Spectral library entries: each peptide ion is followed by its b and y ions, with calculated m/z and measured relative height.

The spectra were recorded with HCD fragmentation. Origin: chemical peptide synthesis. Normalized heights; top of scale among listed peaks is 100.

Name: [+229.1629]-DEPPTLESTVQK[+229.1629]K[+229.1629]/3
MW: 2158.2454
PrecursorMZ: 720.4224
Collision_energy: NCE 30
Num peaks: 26
345.197 18 b1
367.270 3 y2++
376.276 12 y1
431.300 7 y3++
474.240 57 b2
480.834 6 y4++
531.358 6 y5++
571.292 5 b3
574.874 20 y6++
639.395 5 y7++
695.937 2 y8++
733.534 7 y2
746.461 2 y9++
769.393 8 b5
794.987 11 y10++
843.514 100 y11++
861.592 12 y3
882.477 6 b6
892.496 12 b12++
908.035 17 y12++
1011.520 10 b7
1061.708 4 y5
1098.552 3 b8
1199.599 4 b9
1277.783 2 y7
1298.668 3 b10

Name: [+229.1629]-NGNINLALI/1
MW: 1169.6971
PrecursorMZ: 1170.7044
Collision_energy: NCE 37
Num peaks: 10
316.223 7 y3
344.213 29 b1
401.235 20 b2
515.278 100 b3
628.362 37 b4
742.405 100 b5
827.499 29 y8
855.489 43 b6
926.526 28 b7
1039.610 5 b8

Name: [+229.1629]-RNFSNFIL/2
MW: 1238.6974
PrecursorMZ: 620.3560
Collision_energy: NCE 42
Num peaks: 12
132.102 5 y1
245.186 5 y2
367.711 12 b4++
386.271 6 b1
424.732 100 b5++
498.267 20 b6++
500.314 3 b2
554.809 2 b7++
647.383 2 b3
734.415 6 b4
848.458 56 b5
995.526 10 b6

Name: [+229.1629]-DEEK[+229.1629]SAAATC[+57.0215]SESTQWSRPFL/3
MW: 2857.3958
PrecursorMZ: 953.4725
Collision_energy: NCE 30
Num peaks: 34
279.170 10 y2
345.197 56 b1
376.223 28 y3
474.240 12 b2
480.774 8 b4++
524.290 18 b5++
532.324 17 y4
559.808 59 b6++
595.327 83 b7++
603.282 18 b3
619.356 25 y5
630.845 100 b8++
681.369 60 b9++
761.385 34 b10++
804.901 30 b11++
805.436 36 y6
869.422 52 b12++
912.938 20 b13++
933.494 18 y7
963.462 16 b14++
1027.491 35 b15++
1034.542 21 y8
1118.609 8 b6
1121.574 42 y9
1128.568 22 y18++
1193.089 13 y19++
1242.097 14 b18++
1250.616 16 y10
1257.610 12 y20++
1337.648 19 y11
1497.679 22 y12
1598.727 20 y13
1669.764 11 y14
1740.801 8 y15

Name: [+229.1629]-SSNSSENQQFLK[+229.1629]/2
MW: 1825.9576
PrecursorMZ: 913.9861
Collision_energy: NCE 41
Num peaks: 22
317.202 43 b1
376.276 100 y1
404.234 28 b2
489.360 48 y2
518.277 46 b3
605.309 38 b4
636.428 40 y3
692.341 33 b5
764.487 16 y4
821.384 47 b6
892.545 7 y5
935.427 43 b7
1006.588 8 y6
1063.485 33 b8
1135.631 3 y7
1191.544 22 b9
1222.663 3 y8
1309.695 2 y9
1338.612 7 b10
1423.738 2 y10
1451.696 2 b11
1510.770 1 y11

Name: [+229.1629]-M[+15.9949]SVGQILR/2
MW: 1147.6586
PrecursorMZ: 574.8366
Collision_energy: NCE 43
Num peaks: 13
175.119 100 y1
288.203 10 y2
377.206 4 b1
401.287 4 y3
464.238 4 b2
529.346 3 y4
563.306 6 b3
586.367 12 y5
620.328 5 b4
685.436 45 y6
748.386 10 b5
772.468 27 y7
861.470 1 b6

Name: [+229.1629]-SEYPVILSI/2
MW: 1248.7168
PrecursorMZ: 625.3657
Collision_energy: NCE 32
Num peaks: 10
132.102 7 y1
219.134 31 y2
317.202 1 b1
332.218 4 y3
446.245 8 b2
609.308 37 b3
706.361 5 b4
805.429 100 b5
918.513 67 b6
1031.597 12 b7

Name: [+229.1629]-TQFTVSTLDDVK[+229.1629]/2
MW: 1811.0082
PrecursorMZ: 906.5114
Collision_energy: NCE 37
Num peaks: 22
331.218 40 b1
376.276 59 y1
459.276 47 b2
475.344 100 y2
590.371 51 y3
606.345 36 b3
705.398 20 y4
707.393 54 b4
806.461 34 b5
818.482 12 y5
893.493 21 b6
919.530 13 y6
994.541 10 b7
1006.562 34 y7
1105.630 11 y8
1107.625 6 b8
1206.678 14 y9
1222.652 17 b9
1337.679 30 b10
1353.746 9 y10
1436.747 5 b11
1481.805 4 y11

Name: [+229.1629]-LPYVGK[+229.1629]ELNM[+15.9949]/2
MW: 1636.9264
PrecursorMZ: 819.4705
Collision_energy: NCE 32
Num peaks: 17
166.053 1 y1
280.096 2 y2
343.254 100 b1
440.307 2 b2
558.863 4 b6++
603.370 7 b3
623.384 16 b7++
648.347 15 y9++
679.926 15 b8++
702.439 9 b4
736.948 24 b9++
759.460 2 b5
879.481 1 y5
936.502 7 y6
1035.571 3 y7
1198.634 1 y8
1295.687 30 y9

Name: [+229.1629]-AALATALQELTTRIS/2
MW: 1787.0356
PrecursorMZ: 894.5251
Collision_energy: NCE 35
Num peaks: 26
219.134 3 y2
301.207 86 b1
372.244 100 b2
375.235 8 y3
476.283 9 y4
485.328 80 b3
556.366 57 b4
577.330 11 y5
657.413 33 b5
690.414 29 y6
728.450 42 b6
785.462 82 b13++
819.457 11 y7
841.534 33 b7
842.004 30 b14++
947.516 14 y8
969.593 14 b8
1060.600 15 y9
1098.636 21 b9
1131.637 18 y10
1211.720 7 b10
1232.684 26 y11
1303.722 31 y12
1312.767 3 b11
1416.806 14 y13
1487.843 16 y14

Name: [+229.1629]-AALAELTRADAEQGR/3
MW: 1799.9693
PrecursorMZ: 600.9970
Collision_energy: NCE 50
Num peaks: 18
175.119 66 y1
232.140 17 y2
245.124 1 y4++
301.207 62 b1
360.199 43 y3
372.244 100 b2
485.328 79 b3
489.242 5 y4
556.366 50 b4
558.791 2 y10++
560.279 47 y5
621.356 16 b10++
675.306 8 y6
685.408 38 b5
721.396 1 b12++
746.343 11 y7
798.492 6 b6
899.540 2 b7

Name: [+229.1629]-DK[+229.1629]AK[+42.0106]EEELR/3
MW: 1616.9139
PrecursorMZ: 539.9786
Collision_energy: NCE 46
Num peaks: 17
175.119 100 y1
288.203 97 y2
345.197 32 b1
351.731 12 b2++
387.250 12 b3++
417.246 17 y3
472.302 38 b4++
536.824 51 b5++
546.288 17 y4
601.345 37 b6++
637.369 13 y8++
665.866 13 b7++
675.331 10 y5
702.455 4 b2
722.408 3 b8++
845.436 7 y6
916.473 11 y7